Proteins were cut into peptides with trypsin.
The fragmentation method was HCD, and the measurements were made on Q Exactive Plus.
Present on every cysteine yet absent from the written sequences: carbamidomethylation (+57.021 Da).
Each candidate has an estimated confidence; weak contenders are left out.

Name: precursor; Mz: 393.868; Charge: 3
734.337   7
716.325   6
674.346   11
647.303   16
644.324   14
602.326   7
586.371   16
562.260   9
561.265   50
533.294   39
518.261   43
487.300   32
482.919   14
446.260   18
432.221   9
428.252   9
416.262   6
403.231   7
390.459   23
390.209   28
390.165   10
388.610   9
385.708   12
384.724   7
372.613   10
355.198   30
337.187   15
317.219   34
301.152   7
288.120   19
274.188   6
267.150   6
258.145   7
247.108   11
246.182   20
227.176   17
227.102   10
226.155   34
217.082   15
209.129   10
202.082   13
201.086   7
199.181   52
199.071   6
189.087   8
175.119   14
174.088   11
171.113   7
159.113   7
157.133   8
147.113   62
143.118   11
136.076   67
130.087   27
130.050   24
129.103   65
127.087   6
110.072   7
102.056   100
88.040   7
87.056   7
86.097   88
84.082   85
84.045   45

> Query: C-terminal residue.
Residue: lysine (K).

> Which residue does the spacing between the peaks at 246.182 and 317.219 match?
The spacing of 71.037 matches alanine (A), whose residue mass is 71.037.

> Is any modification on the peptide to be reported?
None.

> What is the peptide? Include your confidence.
1. KPEYESEAVK (prob. 0.99)

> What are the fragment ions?
immonium E-H2O 84.045, immonium K-NH3 84.082, immonium E 102.056, y1-H2O+ 129.103, y1-NH3+ 130.087, immonium Y 136.076, y1+ 147.113, y3++ 159.113, b2-NH3+ 209.129, b2+ 226.155, y2+ 246.182, y5-H2O++ 258.145, y5++ 267.150, SEA internal 288.120, y3+ 317.219, b3-H2O+ 337.187, b3+ 355.198, PEY internal 390.165, y4-H2O+ 428.252, y4+ 446.260, b4+ 518.261, y5+ 533.294, y6-H2O+ 644.324, b5+ 647.303, b6-H2O+ 716.325, b6+ 734.337

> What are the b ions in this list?
b2, b3, b4, b5 and b6.

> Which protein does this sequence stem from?
Tetratricopeptide repeat-containing protein (WBGene00118401, A0A2A6CA70, Pristionchus pacificus), residues 275 to 284.

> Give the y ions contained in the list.
y1, y2, y3, y4 and y5.